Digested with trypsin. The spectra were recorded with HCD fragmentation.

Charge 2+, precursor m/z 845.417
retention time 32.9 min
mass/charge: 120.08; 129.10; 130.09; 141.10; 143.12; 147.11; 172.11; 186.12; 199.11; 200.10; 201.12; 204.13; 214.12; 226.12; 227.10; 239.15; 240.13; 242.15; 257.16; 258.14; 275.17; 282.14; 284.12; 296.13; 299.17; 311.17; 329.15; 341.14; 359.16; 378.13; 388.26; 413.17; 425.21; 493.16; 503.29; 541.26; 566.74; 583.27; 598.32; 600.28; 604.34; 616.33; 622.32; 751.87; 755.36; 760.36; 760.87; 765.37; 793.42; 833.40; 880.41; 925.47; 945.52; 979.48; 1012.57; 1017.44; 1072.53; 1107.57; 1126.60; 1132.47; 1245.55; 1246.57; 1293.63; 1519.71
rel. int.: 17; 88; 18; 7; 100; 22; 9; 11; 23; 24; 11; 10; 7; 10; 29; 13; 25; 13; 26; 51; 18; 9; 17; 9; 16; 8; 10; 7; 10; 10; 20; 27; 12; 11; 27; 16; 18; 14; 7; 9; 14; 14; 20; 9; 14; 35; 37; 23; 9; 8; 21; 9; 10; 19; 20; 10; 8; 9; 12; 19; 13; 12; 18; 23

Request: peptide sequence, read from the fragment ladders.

The precursor m/z of 845.417 at charge 2+ translates to a neutral mass of 1688.819 Da.

In the y series, reading runs from the C-terminus and begins at water plus a proton (19.018):
y1 147.11: +128.09 = K
y2 275.17: +128.06 = Q
y3 388.26: +113.09 = L/I
y4 503.29: +115.03 = D
y6 765.37: +262.08 = a gap consistent with D + F, or D + M(+15.99), or M + M
y7 880.41: +115.04 = D
y8 979.48: +99.07 = V
y9 1107.57: +128.09 = K
y(n) 1293.63: +186.06 = a gap consistent with W, or A + D, or E + G
y(n) 1519.71: +226.08 = a gap consistent with E + P
Between the last y ion and the whole peptide (MH+): 170.12 = L/I with the terminal +57.02

With a proton (1.007) as the starting point, the b ladder from the N-terminus reads:
b(n) 583.27: +582.26 = unidentified residues
b(n) 925.47: +342.20 = a gap consistent with R + W
b(n) 1072.53: +147.06 = F

The complement of y 503.29 lies 115.01 from b 1072.53: D

Together the steps give (+57.02)-L[226.08 Da][186.06 Da]KVDFDDLQK, with each open stretch written as its mass. Read L as L or I.

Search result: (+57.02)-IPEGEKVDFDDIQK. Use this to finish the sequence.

226.08 Da is PE, whose residues add up to 226.095.
186.06 Da is GE, whose residues add up to 186.064.
The whole peptide comes to 1688.826 Da, against 1688.819 measured.

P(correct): 90%
Explained peaks: 120.08 [immonium F]; 129.10 [y1-H2O]; 130.09 [y1-NH3]; 143.12 [a1]; 147.11 [y1]; 257.16 [y2-H2O]; 258.14 [y2-NH3]; 275.17 [y2]; 284.12 [int PEG]; 378.13 [int DFD]; 388.26 [y3]; 413.17 [int PEGE]; 493.16 [int DFDD]; 503.29 [y4]; 541.26 [int PEGEK]; 583.27 [b5]; 751.87 [y13-NH3(2+)]; 760.36 [y13(2+)]; 760.87 [y13(2+)+i]; 765.37 [y6]; 793.42 [b7-NH3]; 880.41 [y7]; 925.47 [b8]; 979.48 [y8]; 1072.53 [b9]; 1107.57 [y9]; 1293.63 [y11]; 1519.71 [y13]